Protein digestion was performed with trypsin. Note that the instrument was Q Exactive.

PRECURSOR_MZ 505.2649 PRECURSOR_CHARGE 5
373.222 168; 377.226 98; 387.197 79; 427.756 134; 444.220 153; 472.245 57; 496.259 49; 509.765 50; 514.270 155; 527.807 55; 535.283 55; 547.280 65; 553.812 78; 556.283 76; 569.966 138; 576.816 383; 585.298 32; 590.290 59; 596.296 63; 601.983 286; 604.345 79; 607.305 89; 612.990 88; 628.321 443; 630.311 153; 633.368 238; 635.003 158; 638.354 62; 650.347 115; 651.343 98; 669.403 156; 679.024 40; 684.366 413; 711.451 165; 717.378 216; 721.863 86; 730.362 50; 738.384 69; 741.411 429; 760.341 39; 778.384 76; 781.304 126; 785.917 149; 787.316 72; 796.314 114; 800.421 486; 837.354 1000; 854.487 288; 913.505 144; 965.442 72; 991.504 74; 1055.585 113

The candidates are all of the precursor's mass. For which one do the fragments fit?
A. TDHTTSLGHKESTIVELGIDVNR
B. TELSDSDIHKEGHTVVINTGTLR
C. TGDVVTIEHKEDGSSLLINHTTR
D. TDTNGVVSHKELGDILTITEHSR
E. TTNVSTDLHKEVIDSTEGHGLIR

It is C, TGDVVTIEHKEDGSSLLINHTTR. Tally of matched b and y ions: 0 for A, 0 for B, 12 for C, 0 for D and 0 for E.

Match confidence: 0.99
Assignments: 514.270 y4, 628.321 y5 +N, 741.411 y6 +I, 854.487 y7 +L, 427.756 y7²⁺, 527.807 y9²⁺ +SL, 721.863 y13²⁺, 785.917 y14²⁺ +K, 569.966 y15³⁺ +H, 612.990 y16³⁺ +E, 684.366 y18³⁺ +TI, 717.378 y19³⁺ +V, 472.245 b5, 778.384 b15²⁺, 496.259 y4-H2O, 596.296 b11-H2O²⁺